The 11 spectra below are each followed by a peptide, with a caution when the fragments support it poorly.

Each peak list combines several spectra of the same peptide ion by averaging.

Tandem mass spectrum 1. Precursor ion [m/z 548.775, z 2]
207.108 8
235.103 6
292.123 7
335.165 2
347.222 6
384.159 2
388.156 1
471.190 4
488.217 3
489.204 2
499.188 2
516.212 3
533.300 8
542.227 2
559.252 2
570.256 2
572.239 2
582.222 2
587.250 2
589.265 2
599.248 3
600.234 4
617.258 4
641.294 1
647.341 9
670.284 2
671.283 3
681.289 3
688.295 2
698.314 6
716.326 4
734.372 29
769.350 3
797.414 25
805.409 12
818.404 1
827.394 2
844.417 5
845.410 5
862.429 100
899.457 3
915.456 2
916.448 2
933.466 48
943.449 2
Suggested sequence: YAGASNWTVK
Confidence: 99%
Cleavages seen: 7 of 9; Order not fixed by the main ion series: T8-K10
Peak labels:
ion	m/z
a2	207.108
b2	235.103
b3	292.123
y3	347.222
int(SNW)	388.156
int(SNWT)	489.204
y4	533.300
y5	647.341
y6	734.372
y7	805.409
y8-H2O	844.417
y8-NH3	845.410
y8	862.429
y9-H2O	915.456
y9-NH3	916.448
y9	933.466

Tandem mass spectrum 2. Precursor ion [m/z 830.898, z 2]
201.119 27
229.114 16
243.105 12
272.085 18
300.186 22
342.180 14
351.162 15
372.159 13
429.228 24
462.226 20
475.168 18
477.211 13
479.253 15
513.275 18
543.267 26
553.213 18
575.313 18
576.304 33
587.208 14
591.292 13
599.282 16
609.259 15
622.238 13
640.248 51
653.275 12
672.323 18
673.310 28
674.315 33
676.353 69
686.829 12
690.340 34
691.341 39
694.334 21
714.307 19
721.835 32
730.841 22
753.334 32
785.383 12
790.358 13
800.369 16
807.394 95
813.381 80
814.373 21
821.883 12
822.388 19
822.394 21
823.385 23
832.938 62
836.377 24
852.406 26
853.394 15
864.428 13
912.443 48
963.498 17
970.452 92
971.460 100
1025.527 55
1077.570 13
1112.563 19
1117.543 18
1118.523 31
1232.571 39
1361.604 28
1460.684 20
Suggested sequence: TVVEN(deam)FYMTDAITR
Confidence: 99%
Cleavages seen: 8 of 13; Order not fixed by the main ion series: T1-V2, D10-R14
Peak labels:
ion	m/z
b2	201.119
int(VE)	229.114
b3	300.186
b4	429.228
y8-NH3²⁺	477.211
y5	575.313
y11-H2O²⁺	672.323
b6-H2O	673.310
b6-NH3	674.315
y6	676.353
b6	691.341
y12-H2O²⁺	721.835
y12²⁺	730.841
y7-NH3	790.358
y7	807.394
precursor-H2O²⁺	821.883
precursor-NH3²⁺	822.388
precursor-H2O²⁺ iso1	822.394
b7-H2O	836.377
y8	970.452
y8 iso1	971.460
y9	1117.543
y10	1232.571
y11	1361.604
y12	1460.684

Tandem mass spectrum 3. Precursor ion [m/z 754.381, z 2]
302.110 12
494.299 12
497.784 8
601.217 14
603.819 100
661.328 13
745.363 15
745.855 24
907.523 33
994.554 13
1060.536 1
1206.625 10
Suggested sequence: WDPDSPSTKPHLK
Confidence: 90%
Cleavages seen: 5 of 12; Order not fixed by the main ion series: P3-D4, P6-K9, P10-K13
Peak labels:
ion	m/z
b2	302.110
y4	494.299
y9²⁺	497.784
b5	601.217
y11²⁺	603.819
y12²⁺	661.328
precursor-H2O²⁺	745.363
precursor-NH3²⁺	745.855
y8	907.523
y9	994.554
y11	1206.625

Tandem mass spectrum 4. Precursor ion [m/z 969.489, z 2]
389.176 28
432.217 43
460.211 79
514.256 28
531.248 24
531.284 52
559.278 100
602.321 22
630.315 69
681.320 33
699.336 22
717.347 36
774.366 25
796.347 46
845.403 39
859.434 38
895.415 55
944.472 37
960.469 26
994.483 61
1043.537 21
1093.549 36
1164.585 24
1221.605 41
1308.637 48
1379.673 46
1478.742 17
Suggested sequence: YGPAAVASGAVVVDNSSAFR
Confidence: 99%
Cleavages seen: 12 of 19; Order not fixed by the main ion series: Y1-G2, P3-A4, N15-R20
Peak labels:
ion	m/z
b4	389.176
a5	432.217
b5	460.211
a6	531.284
b6	559.278
a7	602.321
b7	630.315
y6	681.320
b8-H2O	699.336
b8	717.347
b9	774.366
y7	796.347
b10	845.403
y18²⁺	859.434
y8	895.415
b11	944.472
precursor-H2O²⁺	960.469
y9	994.483
b12	1043.537
y10	1093.549
y11	1164.585
y12	1221.605
y13	1308.637
y14	1379.673
y15	1478.742

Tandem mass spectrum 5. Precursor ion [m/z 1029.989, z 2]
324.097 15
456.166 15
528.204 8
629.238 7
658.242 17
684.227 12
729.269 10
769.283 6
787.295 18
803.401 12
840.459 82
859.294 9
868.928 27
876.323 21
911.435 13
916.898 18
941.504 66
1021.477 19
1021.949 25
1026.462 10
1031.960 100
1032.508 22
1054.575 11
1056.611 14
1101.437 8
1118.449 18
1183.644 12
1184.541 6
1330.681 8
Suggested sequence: YC(cam)YGANFEITPQNAAALR
Confidence: 90%
Cleavages seen: 4 of 17; Order not fixed by the main ion series: Y1-C2, Y3-F7, E8-I9, P11-R18
Peak labels:
ion	m/z
b2	324.097
y8	840.459
b7-NH3	859.294
b7	876.323
y9	941.504
b9	1118.449

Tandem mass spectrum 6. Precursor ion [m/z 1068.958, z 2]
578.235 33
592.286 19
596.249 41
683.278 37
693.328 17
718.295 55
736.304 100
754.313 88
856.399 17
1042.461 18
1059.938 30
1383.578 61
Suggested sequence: TTYTESAPDEGEYTETSQK
Confidence: 90%
Cleavages seen: 7 of 18; Order not fixed by the main ion series: T1-E5, P8-E10, G11-E12, E15-K19
Peak labels:
ion	m/z
b5-H2O	578.235
y5	592.286
b5	596.249
b6	683.278
y6	693.328
b7-H2O	736.304
b7	754.313
y7	856.399
y9	1042.461
precursor-H2O²⁺	1059.938
y12	1383.578

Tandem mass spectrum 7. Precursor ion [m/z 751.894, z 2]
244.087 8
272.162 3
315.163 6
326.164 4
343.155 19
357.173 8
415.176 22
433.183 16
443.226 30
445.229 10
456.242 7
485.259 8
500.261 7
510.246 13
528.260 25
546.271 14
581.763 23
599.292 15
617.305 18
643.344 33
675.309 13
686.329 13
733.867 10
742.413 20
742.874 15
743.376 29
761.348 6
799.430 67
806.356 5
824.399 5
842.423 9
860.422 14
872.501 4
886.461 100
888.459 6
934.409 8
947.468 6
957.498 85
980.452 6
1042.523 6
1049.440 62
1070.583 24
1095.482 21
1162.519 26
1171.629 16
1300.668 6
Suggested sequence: TTETLASGVSLGPGGR
Confidence: 99%
Cleavages seen: 10 of 15; Order not fixed by the main ion series: G12-R16
Peak labels:
ion	m/z
int(LAS)	272.162
int(ASGV)	315.163
b4-H2O	415.176
b4	433.183
y5	443.226
int(TETL)	445.229
b5-H2O	528.260
b5	546.271
b6-H2O	599.292
b6	617.305
y7	643.344
b7-H2O	686.329
y8	742.413
precursor-H2O²⁺	742.874
precursor-NH3²⁺	743.376
b8	761.348
y9	799.430
b9-H2O	842.423
b9	860.422
y10	886.461
b10	947.468
y11	957.498
b11-H2O	1042.523
y12	1070.583
y13	1171.629
y14	1300.668

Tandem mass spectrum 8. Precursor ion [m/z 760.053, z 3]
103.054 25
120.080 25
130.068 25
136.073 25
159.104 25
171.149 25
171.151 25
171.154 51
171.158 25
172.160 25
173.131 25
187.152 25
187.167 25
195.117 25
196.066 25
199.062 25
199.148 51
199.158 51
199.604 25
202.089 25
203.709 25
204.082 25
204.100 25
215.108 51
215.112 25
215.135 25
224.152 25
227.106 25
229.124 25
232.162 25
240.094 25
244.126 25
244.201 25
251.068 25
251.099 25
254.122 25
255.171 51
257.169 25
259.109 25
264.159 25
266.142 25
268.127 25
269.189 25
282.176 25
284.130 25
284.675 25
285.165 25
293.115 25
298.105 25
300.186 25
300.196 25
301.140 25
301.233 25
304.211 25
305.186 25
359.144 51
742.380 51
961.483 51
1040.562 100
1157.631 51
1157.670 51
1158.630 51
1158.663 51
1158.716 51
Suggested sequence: VVTIDSYEDVPVNDEKSLQK
Confidence: 60%
Competing matches: another sequence or form (40%)
Peak labels:
ion	m/z
immonium Y	136.073
a2	171.149
b2	199.148
b3-H2O	282.176
b3	300.196
y13-NH3²⁺	742.380
y8	961.483
y10	1157.631
y10 iso1	1158.630

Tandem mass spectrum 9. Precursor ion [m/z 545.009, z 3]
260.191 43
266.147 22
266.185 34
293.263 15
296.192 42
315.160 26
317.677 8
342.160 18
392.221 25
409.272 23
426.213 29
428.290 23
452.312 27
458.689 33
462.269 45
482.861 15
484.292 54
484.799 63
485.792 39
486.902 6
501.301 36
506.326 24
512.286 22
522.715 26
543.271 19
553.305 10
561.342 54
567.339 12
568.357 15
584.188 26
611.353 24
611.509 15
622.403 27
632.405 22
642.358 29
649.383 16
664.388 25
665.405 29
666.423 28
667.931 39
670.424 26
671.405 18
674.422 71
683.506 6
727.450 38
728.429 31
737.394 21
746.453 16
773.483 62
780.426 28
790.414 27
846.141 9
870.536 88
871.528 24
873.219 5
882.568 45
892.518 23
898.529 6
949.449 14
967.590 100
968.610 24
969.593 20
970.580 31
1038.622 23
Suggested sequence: VTLLPAAPPVLVAMIK
Confidence: 99%
Cleavages seen: 8 of 15; Order not fixed by the main ion series: V1-A6, A13-M14, I15-K16
Peak labels:
ion	m/z
y2	260.191
int(APP)	266.147
b3-H2O	296.192
b4-H2O	409.272
y4	462.269
y9²⁺	484.292
y9²⁺ iso1	484.799
b5-H2O	506.326
y5	561.342
int(PVLVAM)	611.353
b7	666.423
y6	674.422
y7	773.483
y8	870.536
y8 iso1	871.528
y9	967.590
y10	1038.622

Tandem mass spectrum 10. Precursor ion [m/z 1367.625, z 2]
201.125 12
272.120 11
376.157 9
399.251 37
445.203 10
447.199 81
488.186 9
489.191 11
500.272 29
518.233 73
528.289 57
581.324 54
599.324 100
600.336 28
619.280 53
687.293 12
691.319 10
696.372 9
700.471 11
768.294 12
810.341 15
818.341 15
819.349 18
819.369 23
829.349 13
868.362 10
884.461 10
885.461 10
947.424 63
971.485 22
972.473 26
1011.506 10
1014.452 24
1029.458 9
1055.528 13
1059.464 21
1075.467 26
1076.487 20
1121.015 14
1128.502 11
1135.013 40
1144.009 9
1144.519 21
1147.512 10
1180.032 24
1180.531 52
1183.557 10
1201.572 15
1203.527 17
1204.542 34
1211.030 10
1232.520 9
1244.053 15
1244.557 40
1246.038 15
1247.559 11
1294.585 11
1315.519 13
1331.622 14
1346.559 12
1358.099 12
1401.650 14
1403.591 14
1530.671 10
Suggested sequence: TVVVEAPSTSTEEAEGAQ(deam)QEATAAEDI
Confidence: 70%
Competing matches: TVVVEAPSTSTEEAEGAQQ(deam)EATAAEDI (30%)
Localization is not certain.
Peak labels (top candidate):
ion	m/z
b2	201.125
int(AAE)	272.120
y3	376.157
b4	399.251
y4	447.199
y5	518.233
b5	528.289
b6-H2O	581.324
b6	599.324
b6 iso1	600.336
y6	619.280
b7	696.372
y8	819.369
b9	884.461
b9 iso1	885.461
y9	947.424
b10	971.485
b10 iso1	972.473
y10-NH3	1059.464
y10	1076.487
y11	1147.512
b12-H2O	1183.557
b12	1201.572
y12	1204.542
y13-H2O	1315.519
b14	1401.650
b15	1530.671

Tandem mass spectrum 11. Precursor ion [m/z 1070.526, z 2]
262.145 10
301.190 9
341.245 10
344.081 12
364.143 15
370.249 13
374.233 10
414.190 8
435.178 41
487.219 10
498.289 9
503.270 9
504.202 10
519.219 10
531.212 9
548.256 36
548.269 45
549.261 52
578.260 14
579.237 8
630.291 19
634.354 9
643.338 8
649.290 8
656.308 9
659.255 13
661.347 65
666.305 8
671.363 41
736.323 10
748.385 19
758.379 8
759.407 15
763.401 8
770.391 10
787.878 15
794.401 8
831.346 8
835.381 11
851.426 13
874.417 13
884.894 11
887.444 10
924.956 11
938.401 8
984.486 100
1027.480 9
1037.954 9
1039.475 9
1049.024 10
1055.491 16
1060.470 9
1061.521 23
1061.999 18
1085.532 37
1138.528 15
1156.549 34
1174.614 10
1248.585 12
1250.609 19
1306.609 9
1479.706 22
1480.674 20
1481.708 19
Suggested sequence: YEAALISSGYTPESPAELGGK
Confidence: 99%
Cleavages seen: 14 of 20; Order not fixed by the main ion series: Y1-A3, P15-A16, L18-K21
Peak labels:
ion	m/z
b3	364.143
y4	374.233
b4	435.178
y5	503.270
b5	548.269
b6-H2O	643.338
b6	661.347
y7	671.363
b7	748.385
y8	758.379
y16-H2O²⁺	787.878
b8	835.381
b9-H2O	874.417
y9	887.444
y10	984.486
b10	1055.491
precursor-H2O²⁺	1061.521
precursor-NH3²⁺	1061.999
y11	1085.532
b11-H2O	1138.528
b11	1156.549
y12	1248.585
y15	1479.706

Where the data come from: The biological source of the sample is Zea mays. Fragmentation = CID.